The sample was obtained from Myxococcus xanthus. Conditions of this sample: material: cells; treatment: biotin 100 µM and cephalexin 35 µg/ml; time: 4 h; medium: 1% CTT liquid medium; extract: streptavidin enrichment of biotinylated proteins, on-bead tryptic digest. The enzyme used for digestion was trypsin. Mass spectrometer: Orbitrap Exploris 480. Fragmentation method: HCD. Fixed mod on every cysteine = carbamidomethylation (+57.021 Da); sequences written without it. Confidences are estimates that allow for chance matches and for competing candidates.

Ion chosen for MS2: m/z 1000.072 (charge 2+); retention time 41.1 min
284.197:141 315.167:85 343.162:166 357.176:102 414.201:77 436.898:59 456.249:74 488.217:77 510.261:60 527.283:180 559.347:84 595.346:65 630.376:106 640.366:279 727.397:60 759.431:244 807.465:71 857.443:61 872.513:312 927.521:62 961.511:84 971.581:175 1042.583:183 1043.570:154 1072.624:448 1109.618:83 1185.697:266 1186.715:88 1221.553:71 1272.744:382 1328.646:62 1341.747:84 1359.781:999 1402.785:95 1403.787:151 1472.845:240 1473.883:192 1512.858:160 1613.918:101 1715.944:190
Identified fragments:
m/z 559.347: y5
m/z 630.376: y6
m/z 759.431: y7
m/z 872.513: y8
m/z 971.581: y9
m/z 1072.624: y10
m/z 1185.697: y11
m/z 1272.744: y12
m/z 1359.781: y13
m/z 1472.845: y14
m/z 1715.944: y16
m/z 284.197: b3
m/z 527.283: b5
m/z 640.366: b6
m/z 727.397: b7
m/z 927.521: b9
m/z 1341.747: y13-H2O
m/z 510.261: b5-NH3
m/z 1109.618: b11-H2O
m/z 343.162: int. VDQ
m/z 357.176: int. DQL
m/z 456.249: int. IVDQ
Rank 1: AIVDQLSSLTVLEAAELVK
Conf.: firm
Mods: none
Cleavages seen: 11 of 18
Precursor neutral mass: 1998.129 Da
Residues whose order the peaks leave open: A1-V3, D4-Q5, A15-K19